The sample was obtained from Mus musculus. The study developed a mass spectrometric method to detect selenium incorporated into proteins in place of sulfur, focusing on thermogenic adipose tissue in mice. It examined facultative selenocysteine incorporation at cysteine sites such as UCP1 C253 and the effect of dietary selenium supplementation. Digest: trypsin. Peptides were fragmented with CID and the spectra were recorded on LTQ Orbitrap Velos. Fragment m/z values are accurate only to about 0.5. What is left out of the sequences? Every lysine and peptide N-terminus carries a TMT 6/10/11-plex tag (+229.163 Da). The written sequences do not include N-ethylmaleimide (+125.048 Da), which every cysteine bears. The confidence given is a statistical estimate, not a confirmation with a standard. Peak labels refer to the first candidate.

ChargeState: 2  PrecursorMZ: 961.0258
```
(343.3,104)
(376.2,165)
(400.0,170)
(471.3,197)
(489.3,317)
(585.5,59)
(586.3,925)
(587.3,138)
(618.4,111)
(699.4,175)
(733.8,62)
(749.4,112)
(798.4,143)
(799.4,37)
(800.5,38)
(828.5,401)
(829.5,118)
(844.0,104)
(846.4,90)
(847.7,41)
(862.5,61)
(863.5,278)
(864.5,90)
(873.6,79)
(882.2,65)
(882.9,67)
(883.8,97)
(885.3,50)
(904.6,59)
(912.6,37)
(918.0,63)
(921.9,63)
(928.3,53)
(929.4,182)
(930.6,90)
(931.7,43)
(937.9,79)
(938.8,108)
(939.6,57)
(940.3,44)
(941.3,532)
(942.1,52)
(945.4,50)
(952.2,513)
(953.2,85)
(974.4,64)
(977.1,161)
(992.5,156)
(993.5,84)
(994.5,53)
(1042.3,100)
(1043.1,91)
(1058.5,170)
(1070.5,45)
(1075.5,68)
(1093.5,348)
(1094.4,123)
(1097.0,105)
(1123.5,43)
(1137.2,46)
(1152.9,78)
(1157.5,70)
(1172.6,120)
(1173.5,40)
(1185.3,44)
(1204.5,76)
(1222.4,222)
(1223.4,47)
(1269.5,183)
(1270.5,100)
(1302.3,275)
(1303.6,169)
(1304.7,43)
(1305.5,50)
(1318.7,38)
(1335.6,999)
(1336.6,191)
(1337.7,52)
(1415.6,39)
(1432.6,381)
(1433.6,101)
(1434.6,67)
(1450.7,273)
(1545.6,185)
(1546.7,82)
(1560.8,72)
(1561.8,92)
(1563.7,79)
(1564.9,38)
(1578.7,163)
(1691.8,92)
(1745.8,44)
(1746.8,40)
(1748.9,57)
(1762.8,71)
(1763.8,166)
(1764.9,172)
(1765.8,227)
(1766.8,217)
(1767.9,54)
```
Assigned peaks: 343.3 is b1, 376.2 is y1, 471.3 is b2, 489.3 is y2, 586.3 is b3, 587.3 is b3 iso1, 618.4 is y3, 699.4 is b4, 749.4 is y4, 800.5 is a5, 828.5 is b5, 829.5 is b5 iso1, 846.4 is y5-NH3, 863.5 is y5, 864.5 is y5 iso1, 912.6 is b6-NH3, 929.4 is b6, 930.6 is b6 iso1, 952.2 is parent-H2O^2, 974.4 is y6-H2O, 992.5 is y6, 993.5 is y6 iso1, 1058.5 is b7, 1075.5 is y7-H2O, 1093.5 is y7, 1094.4 is y7 iso1, 1172.6 is b8, 1173.5 is b8 iso1, 1204.5 is y8-H2O, 1222.4 is y8, 1223.4 is y8 iso1, 1303.6 is b9, 1304.7 is b9 iso1, 1318.7 is y9-NH3, 1335.6 is y9, 1336.6 is y9 iso1, 1415.6 is b10-NH3, 1432.6 is b10, 1433.6 is b10 iso1, 1450.7 is y10, 1545.6 is b11, 1546.7 is b11 iso1, 1560.8 is y11-H2O, 1578.7 is y11
Top candidate: IQDLETENMELK
Estimated confidence: 0.99
Modified residues: only the fixed ones
Calculated monoisotopic mass: 1920.0280 Da
Precursor mass error: +4.7 ppm
Share of listed intensity explained: 61%
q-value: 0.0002
Source protein: PTB domain-containing engulfment adapter protein 1 (Gulp1, Q8K2A1)
Observed mass: 1920.037 Da